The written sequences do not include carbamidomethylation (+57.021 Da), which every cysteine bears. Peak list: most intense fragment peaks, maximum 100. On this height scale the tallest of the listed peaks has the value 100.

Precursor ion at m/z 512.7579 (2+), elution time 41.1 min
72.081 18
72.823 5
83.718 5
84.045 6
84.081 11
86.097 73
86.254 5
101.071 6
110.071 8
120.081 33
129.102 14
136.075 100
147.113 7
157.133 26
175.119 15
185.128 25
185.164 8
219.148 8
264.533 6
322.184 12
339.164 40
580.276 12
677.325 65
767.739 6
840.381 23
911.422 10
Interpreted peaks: 175.119 (y1), 322.184 (y2), 580.276 (y4), 677.325 (y5), 339.164 (y5(2+)), 840.381 (y6), 911.422 (y7), 185.128 (b2), 157.133 (a2), 84.045 (imm(E-H2O)), 86.097 (imm(L/I)), 120.081 (imm(F)), 136.075 (imm(Y))
Sequences that fit:
#1 LAYPEEFR (very high, 99%)
Formula: C48H69N11O14 | Theoretical neutral mass: 1023.5025 Da | Explained intensity: 81% | Bond coverage: 6 of 7 | Protein: Uncharacterized protein (ASPBRDRAFT_59294, A0A1L9U5B3) | Position in protein: 285-292 | Organism: Aspergillus brasiliensis | Observed mass: 1023.501 Da | Order not shown by the fragments: none

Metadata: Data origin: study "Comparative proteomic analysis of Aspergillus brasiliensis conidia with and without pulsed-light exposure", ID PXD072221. The sample was prepared from Aspergillus brasiliensis CBS 101740. Conditions of this sample: strain: CBS 101740; material: conidia; treatment: untreated control; dose: 0 J/cm2. Protein cleavage by trypsin. The data come from Q Exactive HF.